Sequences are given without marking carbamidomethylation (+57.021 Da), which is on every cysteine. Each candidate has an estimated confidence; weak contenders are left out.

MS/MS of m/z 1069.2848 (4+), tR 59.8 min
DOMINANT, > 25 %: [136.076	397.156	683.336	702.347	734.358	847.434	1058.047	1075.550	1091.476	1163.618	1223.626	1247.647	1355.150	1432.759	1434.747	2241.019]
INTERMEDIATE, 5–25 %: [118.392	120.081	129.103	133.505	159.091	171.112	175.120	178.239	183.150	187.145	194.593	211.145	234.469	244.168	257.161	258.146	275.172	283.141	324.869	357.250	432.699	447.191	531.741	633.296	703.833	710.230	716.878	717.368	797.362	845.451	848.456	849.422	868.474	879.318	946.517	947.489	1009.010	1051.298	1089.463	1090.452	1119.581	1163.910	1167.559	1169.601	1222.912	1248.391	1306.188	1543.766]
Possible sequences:
- DILKCPVSRMYPTDDSAPLPAGTLDQPLFEVIQEAMQK 60%
- something else 40%
Peak annotations: y2 at 275.172 | y6 at 734.358 | y7 at 847.434 | y8 at 946.517 | y9 at 1075.550 | y12 at 1432.759 | y12²⁺ at 716.878 | y19²⁺ at 1058.047 | b33³⁺ at 1223.626 | y1-H2O at 129.103 | y2-H2O at 257.161 | y2-NH3 at 258.146 | b13-H2O at 1543.766 | imm F at 120.081 | imm Y at 136.076

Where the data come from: The sample was prepared from Homo sapiens. Fragmentation was done with HCD.